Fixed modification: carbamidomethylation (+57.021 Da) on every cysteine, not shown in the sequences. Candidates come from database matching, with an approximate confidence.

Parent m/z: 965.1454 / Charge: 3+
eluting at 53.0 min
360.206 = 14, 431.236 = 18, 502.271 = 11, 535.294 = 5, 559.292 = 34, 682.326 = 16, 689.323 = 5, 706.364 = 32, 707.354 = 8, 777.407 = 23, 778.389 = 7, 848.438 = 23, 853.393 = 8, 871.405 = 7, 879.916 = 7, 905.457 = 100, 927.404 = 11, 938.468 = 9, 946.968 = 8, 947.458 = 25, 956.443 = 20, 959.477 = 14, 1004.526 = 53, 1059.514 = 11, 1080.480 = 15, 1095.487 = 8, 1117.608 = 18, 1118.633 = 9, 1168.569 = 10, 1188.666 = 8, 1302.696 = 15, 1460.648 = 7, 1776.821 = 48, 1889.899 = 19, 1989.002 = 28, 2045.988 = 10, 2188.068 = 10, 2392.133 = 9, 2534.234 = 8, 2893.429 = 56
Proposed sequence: NHAVIM[Oxidation]PDADPEATLNALVGAAFGAAGQR
Reliability: 0.99
Modifications: oxidation on M6; Formula: C124H197N37O41S; Monoisotopic mass: 2892.4188 Da; Precursor mass error: -1.5 ppm; Intensity explained: 82%; Bonds covered: 15 of 28; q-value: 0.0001; Stretches of unproven order: N1-I5, P7-D10, P11-L15, G27-R29
Marked peaks: 360.21 is y3; 431.24 is y4; 502.27 is y5; 535.29 is b5; 559.29 is y6; 682.33 is b6; 689.32 is y7-NH3; 706.36 is y7; 777.41 is y8; 848.44 is y9; 853.39 is b16++; 879.92 is b17-H2O++; 905.46 is y10; 959.48 is p-NH3+++; 1004.53 is y11; 1080.48 is b10; 1117.61 is y12; 1188.67 is y13; 1302.70 is y14; 1460.65 is b14-H2O; 1776.82 is b17; 1889.90 is b18; 1989.00 is b19; 2045.99 is b20; 2188.07 is b22; 2392.13 is b24; 2534.23 is b26; 2893.43 is p

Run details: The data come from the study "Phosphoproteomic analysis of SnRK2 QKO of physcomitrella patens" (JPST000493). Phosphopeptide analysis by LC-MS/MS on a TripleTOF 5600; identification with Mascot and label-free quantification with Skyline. Experimental condition: organism: Physcomitrella patens. Digestion of the proteins employed trypsin. MS/MS acquired on TripleTOF 5600.